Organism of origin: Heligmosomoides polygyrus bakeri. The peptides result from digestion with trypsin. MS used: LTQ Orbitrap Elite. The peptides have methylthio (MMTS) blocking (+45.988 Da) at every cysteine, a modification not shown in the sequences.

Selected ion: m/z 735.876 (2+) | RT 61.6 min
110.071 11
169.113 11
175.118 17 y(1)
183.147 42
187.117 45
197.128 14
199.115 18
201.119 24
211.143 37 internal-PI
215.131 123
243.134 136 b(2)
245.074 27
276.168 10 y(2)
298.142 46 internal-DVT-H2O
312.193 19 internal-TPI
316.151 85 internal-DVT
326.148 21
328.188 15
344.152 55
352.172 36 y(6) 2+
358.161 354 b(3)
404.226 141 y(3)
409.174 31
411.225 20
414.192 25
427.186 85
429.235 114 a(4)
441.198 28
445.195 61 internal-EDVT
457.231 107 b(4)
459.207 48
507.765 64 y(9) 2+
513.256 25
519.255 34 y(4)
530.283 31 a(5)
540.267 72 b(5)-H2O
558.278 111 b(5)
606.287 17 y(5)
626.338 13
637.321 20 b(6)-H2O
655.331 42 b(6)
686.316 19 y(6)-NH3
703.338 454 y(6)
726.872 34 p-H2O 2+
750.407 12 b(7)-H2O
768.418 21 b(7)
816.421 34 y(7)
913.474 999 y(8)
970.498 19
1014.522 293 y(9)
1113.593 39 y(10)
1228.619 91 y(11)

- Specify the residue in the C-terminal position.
  Arginine, written R.

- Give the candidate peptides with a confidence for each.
  IEDVTPIPSDQTR
Confidence in the match: 99%

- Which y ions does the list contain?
  y1, y2, y3, y4, y5, y6, y7, y8, y9, y10 and y11.

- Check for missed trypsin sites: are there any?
  Zero missed sites.

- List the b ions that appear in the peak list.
  b2, b3, b4, b5, b6 and b7.